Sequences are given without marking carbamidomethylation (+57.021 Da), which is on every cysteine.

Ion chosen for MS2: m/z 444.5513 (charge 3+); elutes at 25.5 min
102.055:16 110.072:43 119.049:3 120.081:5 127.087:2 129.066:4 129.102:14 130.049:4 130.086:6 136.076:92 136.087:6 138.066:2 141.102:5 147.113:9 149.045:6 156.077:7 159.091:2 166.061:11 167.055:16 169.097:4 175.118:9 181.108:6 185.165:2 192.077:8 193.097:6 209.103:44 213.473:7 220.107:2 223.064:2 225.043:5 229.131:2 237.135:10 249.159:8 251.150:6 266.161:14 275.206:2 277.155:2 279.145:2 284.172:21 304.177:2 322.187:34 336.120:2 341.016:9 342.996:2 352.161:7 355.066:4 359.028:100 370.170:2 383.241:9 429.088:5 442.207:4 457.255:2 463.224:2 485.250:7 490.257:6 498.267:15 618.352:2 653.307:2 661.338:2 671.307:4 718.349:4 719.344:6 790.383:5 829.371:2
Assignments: Imm-Y at 136.08, b2 at 209.10, Imm-H at 110.07, b3 at 322.19, y2 at 284.17, Imm-E at 102.06, y4 at 498.27, y2-H2O at 266.16, y1-H2O at 129.10, internal VH at 237.14, y1 at 147.11, y3 at 383.24, internal LY-CO at 249.16, internal DVH at 352.16, b4 at 485.25, internal HL at 251.15, y1-NH3 at 130.09, a2 at 181.11, y6 at 718.35, b6 at 671.31, a4 at 457.26, internal GYD at 336.12, y5 at 661.34, internal LY at 277.16, b3-H2O at 304.18, b6-H2O at 653.31
Likeliest peptide: AHLYEGYDVHK - 99%
PTMs: none; Theoretical neutral mass: 1330.6306 Da; Error: +1.1 ppm; Cleavages seen: 9 of 10; Precursor neutral mass: 1330.632 Da

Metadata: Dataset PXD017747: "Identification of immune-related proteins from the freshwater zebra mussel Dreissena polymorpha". This sample is of Dreissena polymorpha origin. Proteolytic enzyme: trypsin. The peptides were measured on Q Exactive HF.